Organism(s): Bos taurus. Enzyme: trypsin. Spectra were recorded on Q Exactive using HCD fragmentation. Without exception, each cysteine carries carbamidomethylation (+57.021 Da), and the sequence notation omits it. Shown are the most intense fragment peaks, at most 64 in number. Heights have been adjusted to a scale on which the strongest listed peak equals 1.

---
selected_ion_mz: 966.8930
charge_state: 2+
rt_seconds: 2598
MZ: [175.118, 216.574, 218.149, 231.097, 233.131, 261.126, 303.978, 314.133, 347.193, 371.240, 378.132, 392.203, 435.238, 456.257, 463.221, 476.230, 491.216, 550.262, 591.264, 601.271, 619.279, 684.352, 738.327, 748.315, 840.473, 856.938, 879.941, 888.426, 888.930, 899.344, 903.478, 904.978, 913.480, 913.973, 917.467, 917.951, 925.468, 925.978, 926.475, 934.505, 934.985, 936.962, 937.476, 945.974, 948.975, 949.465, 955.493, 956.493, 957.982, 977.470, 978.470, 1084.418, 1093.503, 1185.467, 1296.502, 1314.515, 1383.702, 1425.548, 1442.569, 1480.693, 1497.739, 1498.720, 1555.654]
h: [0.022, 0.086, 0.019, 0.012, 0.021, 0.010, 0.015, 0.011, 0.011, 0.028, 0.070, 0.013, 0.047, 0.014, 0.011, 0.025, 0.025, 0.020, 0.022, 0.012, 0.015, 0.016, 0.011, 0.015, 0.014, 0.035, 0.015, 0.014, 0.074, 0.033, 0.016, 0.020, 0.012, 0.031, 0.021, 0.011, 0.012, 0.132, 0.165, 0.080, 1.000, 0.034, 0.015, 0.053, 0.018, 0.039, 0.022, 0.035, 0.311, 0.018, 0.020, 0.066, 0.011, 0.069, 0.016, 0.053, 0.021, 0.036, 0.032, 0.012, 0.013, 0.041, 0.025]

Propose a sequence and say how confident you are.
TEM[Oxidation]IQETGQ[Deamidated]CFDEEAK (confidence 0.95)

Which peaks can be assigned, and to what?
218.15 → y2
347.19 → y3
476.23 → y4
591.26 → y5
738.33 → y6
1084.42 → y9
1185.47 → y10
1314.52 → y11
1442.57 → y12
1555.65 → y13
231.10 → b2
378.13 → b3
491.22 → b4
619.28 → b5
748.32 → b6
1296.50 → y11-H2O
1425.55 → y12-NH3
314.13 → b3-CH4SO
601.27 → b5-H2O
463.22 → a4

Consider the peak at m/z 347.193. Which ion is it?
m/z 347.193 is identified as y3, representing the last 3 residues (EAK), charge 1+.

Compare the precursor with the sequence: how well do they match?
Error -2.6 ppm vs. calculated m/z 966.8955.